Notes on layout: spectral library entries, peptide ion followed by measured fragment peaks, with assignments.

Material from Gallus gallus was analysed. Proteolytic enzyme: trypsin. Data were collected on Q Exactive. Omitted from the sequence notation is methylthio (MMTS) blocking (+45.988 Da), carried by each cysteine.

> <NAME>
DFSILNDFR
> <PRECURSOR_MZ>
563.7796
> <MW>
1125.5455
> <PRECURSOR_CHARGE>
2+
  m/z (Th)          I        ion
================================
   102.053          4
   104.053          5
   110.072         15
   120.081         90     imm. F
   129.097         22
   130.072          9
   136.076         33
   137.647          2
   141.102          6
   143.118          3
   147.113          6
   155.118          5
   157.121         10
   159.092         10
   171.113          3
   173.123         28
   175.113         37
   183.139         12
   185.128          5
   187.144          5
   197.128          3
   199.149         11
   201.123         12 internal SI
   207.113          8
   215.138          6
   217.111         10
   219.142         21
   233.165          5
   235.108        100         a2
   243.134          3
   245.092          4     b2-H2O
   247.146          3
   251.151          3
   258.142          3
   261.159          4
   263.103         28         b2
   288.202          7
   322.187         57         y2
   332.124         22     b3-H2O
   343.164          4 internal LND
   350.134         16         b3
   417.211          4
   437.216          4         y3
   445.208          5     b4-H2O
   530.331          8
   551.257         20         y4
   664.342         61         y5
   777.432         19         y6
   864.458         46         y7
   879.452         21
//
Assignment confidence: 0.99

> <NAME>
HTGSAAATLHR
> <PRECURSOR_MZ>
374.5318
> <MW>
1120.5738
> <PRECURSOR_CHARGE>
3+
  m/z (Th)          I        ion
================================
   102.054          3
   110.071         20     imm. H
   112.083          2
   116.070          1
   127.087          2
   129.100         12
   130.085          7
   136.077          4
   141.062          1
   143.101          2
   145.082          1
   147.112         23
   169.060          2
   173.094          6
   175.119         14         y1
   187.139          2
   199.176         10
   201.095          4
   221.642          2
   234.142          3
   237.135          1
   239.114          4         b2
   249.098          1
   260.197          7
   263.658          2      y4^2+
   270.975          6
   285.010         27
   287.007         87
   295.148          2     y2-NH3
   301.065          8
   305.018          6
   312.178          9         y2
   315.200          2
   341.038          2
   345.213          2
   355.072         16
   357.068        100
   365.155          2     b4-H2O
   383.167          2         b4
   391.195          2
   425.260          9         y3
   434.225          2
   436.196          5     b5-H2O
   442.277          7
   454.213          8
   466.253          2
   490.224          3
   497.248          2
   504.264          4
   507.235          4     b6-H2O
   526.303         12
   547.309          4
   579.339          2     y5-H2O
   597.351          7         y5
   618.316          2
   668.383          2         y6
//
Assignment confidence: 0.99